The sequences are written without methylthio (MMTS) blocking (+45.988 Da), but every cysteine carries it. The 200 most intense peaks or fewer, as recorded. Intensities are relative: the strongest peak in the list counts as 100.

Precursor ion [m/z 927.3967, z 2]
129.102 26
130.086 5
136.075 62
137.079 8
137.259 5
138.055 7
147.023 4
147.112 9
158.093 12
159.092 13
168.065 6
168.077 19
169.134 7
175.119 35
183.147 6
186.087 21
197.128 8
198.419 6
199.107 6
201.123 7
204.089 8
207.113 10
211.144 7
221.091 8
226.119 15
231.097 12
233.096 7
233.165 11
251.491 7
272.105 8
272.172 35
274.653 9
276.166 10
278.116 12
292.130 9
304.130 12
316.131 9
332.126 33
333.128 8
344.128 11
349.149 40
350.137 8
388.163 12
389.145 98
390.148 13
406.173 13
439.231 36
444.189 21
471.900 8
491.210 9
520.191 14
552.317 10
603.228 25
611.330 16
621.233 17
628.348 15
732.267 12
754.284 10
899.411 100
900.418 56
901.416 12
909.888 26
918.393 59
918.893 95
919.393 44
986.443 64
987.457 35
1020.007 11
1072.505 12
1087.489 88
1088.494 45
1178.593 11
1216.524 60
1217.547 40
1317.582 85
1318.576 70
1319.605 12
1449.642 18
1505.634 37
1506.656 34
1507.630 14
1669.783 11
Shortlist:
1. QGYGMTETSPCTLYTR (99%)
Mods: only the fixed ones | Calculated monoisotopic mass: 1852.7794 Da | Precursor error: -0.3 ppm | Intensity explained: 68% | Backbone bonds with an ion: 12 of 15 | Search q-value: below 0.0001 | Measured neutral mass: 1852.779 Da | Order not fixed by the main ion series: Q1-G2, P10-T12
Fragment annotation: 136.08 imm. Y, 137.08 imm. Y isotope, 158.09 a2, 168.08 b2-H2O, 175.12 y1, 186.09 b2, 221.09 internal-GY, 231.10 internal-TE, 233.10 internal-MT, 276.17 y2, 278.12 internal-GYG, 332.13 b3-NH3, 333.13 b3-NH3 isotope, 349.15 b3, 388.16 b4-H2O, 389.15 b4-NH3, 390.15 b4-NH3 isotope, 406.17 b4, 439.23 y3, 520.19 b5-NH3, 552.32 y4, 621.23 b6-NH3, 899.41 y7, 900.42 y7 isotope, 901.42 y7 2nd isotope, 918.39 parent-H2O(2+), 918.89 parent-NH3(2+), 919.39 parent-NH3(2+) isotope, 986.44 y8, 1087.49 y9, 1088.49 y9 isotope, 1216.52 y10, 1317.58 y11, 1318.58 y11 isotope, 1505.63 y13

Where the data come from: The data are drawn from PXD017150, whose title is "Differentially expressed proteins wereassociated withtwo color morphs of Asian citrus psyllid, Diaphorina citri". The sample material stems from Diaphorina citri. The protein sample was treated with trypsin for digestion. Instrument: Q Exactive.